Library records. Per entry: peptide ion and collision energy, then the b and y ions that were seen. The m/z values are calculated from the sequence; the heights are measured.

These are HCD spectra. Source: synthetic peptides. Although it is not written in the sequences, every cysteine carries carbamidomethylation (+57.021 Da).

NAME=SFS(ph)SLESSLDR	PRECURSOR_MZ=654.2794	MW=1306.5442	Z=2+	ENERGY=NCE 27
         m/z         Int.   assignment
     175.119           23           y1
     235.108           37           b2
     290.146            8           y2
     402.106            8           b3
     403.230            7           y3
     410.214            7        y7 2+
     490.262           24           y4
     577.294           57           y5
     706.337          100           y6
     819.421           33           y7
     906.453           33           y8
    1073.451           46           y9

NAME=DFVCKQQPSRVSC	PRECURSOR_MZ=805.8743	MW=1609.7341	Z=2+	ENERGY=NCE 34
         m/z         Int.   assignment
     179.048           14           y1
     263.103          100           b2
     266.081           10           y2
     362.171           32           b3
     365.149            2           y3
     417.200           10        y7 2+
     521.250            5           y4
     522.202            4           b4
     545.277            9        y9 2+
     608.282            6           y5
     623.803            4       b10 2+
     625.292            9       y10 2+
     650.297            1           b5
     673.338            3       b11 2+
     674.827            4       y11 2+
     705.335           85           y6
     748.361            3       y12 2+
     778.355            9           b6
     833.393           23           y7
     906.414            3           b7
     961.452           29           y8
    1089.547           15           y9
    1249.578           12          y10

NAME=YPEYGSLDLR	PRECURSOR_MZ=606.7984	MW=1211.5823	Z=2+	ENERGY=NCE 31
         m/z         Int.   assignment
     175.119            8           y1
     261.123           22           b2
     288.203          100           y2
     390.166           28           b3
     403.230            5           y3
     516.314            3           y4
     525.267           87        y9 2+
     553.229            4           b4
     603.346            9           y5
     660.367           52           y6
     823.431           83           y7
     925.394            9           b8
     952.473           62           y8
    1049.526           18           y9